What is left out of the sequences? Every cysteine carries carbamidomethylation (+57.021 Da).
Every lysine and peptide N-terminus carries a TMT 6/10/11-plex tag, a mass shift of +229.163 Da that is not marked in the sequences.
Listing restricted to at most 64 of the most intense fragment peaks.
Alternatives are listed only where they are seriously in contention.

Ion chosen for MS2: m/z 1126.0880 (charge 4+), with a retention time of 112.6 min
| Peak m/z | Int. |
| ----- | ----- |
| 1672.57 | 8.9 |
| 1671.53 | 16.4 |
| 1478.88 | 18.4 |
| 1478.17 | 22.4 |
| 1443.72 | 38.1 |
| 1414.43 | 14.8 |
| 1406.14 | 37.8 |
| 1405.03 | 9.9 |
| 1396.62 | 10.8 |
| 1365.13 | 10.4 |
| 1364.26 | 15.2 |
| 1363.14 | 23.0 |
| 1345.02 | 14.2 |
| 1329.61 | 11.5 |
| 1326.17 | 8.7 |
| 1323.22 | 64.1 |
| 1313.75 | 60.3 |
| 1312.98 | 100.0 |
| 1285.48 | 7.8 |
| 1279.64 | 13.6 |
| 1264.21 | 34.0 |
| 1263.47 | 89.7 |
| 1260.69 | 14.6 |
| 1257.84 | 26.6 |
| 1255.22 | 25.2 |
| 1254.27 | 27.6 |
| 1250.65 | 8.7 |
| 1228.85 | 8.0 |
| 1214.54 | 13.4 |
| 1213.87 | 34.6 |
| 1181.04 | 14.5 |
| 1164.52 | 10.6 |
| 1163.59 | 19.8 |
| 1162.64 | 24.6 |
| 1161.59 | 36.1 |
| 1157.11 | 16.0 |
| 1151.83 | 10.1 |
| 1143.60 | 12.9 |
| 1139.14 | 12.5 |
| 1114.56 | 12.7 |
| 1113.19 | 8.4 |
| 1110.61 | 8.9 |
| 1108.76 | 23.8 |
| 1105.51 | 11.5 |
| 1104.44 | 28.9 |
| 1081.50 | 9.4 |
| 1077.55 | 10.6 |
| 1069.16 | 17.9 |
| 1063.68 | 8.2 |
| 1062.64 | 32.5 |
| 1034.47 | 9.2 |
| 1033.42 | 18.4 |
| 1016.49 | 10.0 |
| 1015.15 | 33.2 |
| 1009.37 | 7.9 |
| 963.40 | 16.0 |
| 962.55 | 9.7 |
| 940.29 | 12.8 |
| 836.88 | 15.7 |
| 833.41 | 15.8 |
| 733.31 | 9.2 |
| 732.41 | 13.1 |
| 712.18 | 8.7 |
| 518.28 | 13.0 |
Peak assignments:
- 518.28: y4
- 732.41: y6
- 833.41: y7
- 962.55: y8
- 1016.49: y9-NH3
- 1033.42: y9
- 1034.47: y9 iso1
- 1069.16: b13++
- 1104.44: y10
- 1105.51: y10 iso1
- 1161.59: y11
- 1162.64: y11 iso1
- 1213.87: b16++
- 1260.69: y12
- 1263.47: b17++
- 1312.98: b18++
- 1363.14: b19++
- 1443.72: y14-NH3
- 1478.17: b21++
Matches:
  EELDKYWSQQIEESTTVVTTQSAEVGAAETTLTELR (0.99)
Mods: only the fixed ones | Precursor error: +9.5 ppm | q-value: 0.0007 | Source protein: Keratin, type I cytoskeletal 18 (KRT18, P05783) | Location: 265-300 | Species: Homo sapiens | Measured neutral mass: 4500.323 Da

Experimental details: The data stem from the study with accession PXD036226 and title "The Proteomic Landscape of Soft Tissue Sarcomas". Sample organism: Homo sapiens. Experimental condition: material: formalin-fixed paraffin-embedded tumour tissue; clinical group: soft tissue sarcoma; mixed: 10 sarcoma patient samples plus pooled reference; fraction: high-pH fraction 04. Proteins were proteolysed with trypsin. Instrument and fragmentation method: Orbitrap Fusion Lumos, CID. Fragment tolerance: 0.5 m/z.